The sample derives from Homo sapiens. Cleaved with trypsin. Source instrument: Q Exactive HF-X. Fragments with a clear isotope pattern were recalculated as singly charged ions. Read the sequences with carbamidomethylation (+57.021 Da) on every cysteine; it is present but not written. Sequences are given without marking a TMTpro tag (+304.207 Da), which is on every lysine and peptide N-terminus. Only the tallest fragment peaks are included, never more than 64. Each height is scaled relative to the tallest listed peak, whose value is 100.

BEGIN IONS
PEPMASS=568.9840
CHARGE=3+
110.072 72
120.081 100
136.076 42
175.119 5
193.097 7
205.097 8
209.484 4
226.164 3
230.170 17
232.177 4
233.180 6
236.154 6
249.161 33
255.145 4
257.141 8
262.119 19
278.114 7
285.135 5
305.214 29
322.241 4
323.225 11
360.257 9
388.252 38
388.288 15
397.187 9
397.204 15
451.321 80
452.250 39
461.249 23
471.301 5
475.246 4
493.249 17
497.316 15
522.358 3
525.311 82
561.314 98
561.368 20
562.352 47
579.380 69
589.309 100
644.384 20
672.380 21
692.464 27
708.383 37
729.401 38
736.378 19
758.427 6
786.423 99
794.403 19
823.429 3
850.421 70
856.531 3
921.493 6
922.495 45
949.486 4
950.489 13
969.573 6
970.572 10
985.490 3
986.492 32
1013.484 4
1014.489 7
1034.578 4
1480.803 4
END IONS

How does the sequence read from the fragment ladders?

Converting the precursor at m/z 568.9840 (3+) to neutral mass gives 1703.930 Da.

y series from the C-terminal end, starting value H2O + H+ (19.018):
y1 451.321: +432.303 = K(+304.21)
y2 579.380: +128.059 = Q
y3 692.464: +113.084 = L/I
y? 969.573: +277.109 = a mass that would fit N + Y
MH+ minus the last y ion: 735.36 = an unresolved gap

With a proton (1.007) as the starting point, the b ladder from the N-terminus reads:
b1 452.250: +451.243 = M(+15.99) with the terminal +304.21
b2 589.309: +137.059 = H
b3 736.378: +147.069 = F
b? 850.421: +114.043 = tentatively N, or G + G
b? 1013.484: +163.063 = Y
MH+ minus water minus the last b ion: 673.44 = an unresolved gap

From these steps alone: M(ox)HF[114.043]YLQK. L = Leu or Ile.

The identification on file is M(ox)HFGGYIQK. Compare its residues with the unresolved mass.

GG weighs 114.043, for the gap of 114.043.
Total: 1703.931 Da calculated, 1703.930 Da from the precursor.

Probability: 99%
Labelled peaks: 451.321 = y1+ | 226.164 = y1++ | 579.380 = y2+ | 692.464 = y3+ | 969.573 = y6+ | 452.250 = b1+ | 589.309 = b2+ | 736.378 = b3+ | 397.204 = b4++ | 850.421 = b5+ | 1013.484 = b6+ | 561.368 = y2-H2O+ | 562.352 = y2-NH3+ | 525.311 = b2-CH4SO+ | 672.380 = b3-CH4SO+ | 729.401 = b4-CH4SO+ | 786.423 = b5-CH4SO+ | 949.486 = b6-CH4SO+ | 561.314 = a2+ | 708.383 = a3+ | 985.490 = a6+ | 205.097 = int. FG | 257.141 = int. HF-CO | 262.119 = int. FGG | 278.114 = int. GGY | 285.135 = int. HF | 110.072 = H immonium | 120.081 = F immonium | 136.076 = Y immonium | 305.214 = tag ion